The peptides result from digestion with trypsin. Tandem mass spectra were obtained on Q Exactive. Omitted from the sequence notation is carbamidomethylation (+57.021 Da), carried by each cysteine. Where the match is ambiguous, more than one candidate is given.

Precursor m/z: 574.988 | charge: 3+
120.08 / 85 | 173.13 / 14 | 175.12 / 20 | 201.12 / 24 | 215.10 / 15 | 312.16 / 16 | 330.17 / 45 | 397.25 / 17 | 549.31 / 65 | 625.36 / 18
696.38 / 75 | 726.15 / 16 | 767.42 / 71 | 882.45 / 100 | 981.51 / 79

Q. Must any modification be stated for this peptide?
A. Modifications to report: none.

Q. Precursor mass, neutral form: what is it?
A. 1721.942 Da, where the mass equals 3 times (m/z − 1.00728).

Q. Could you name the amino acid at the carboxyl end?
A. That is arginine (R).

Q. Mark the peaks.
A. 175.12 y1+; 549.31 y4+; 696.38 y5+; 767.42 y6+; 882.45 y7+; 981.51 y8+; 330.17 b3+; 312.16 b3-H2O+; 625.36 b6-H2O+; 201.12 a2+; 215.10 int. VD; 120.08 imm(F)

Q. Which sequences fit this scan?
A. LDTLVTVVDAFNFLR
ID confidence: 0.99

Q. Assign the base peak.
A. It is y7+ at m/z 882.45: the last 7 residues (DAFNFLR), charge 1+.

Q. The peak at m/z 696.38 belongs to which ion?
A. Peak at m/z 696.38, assigned y5+: the last 5 residues (FNFLR), charge 1+.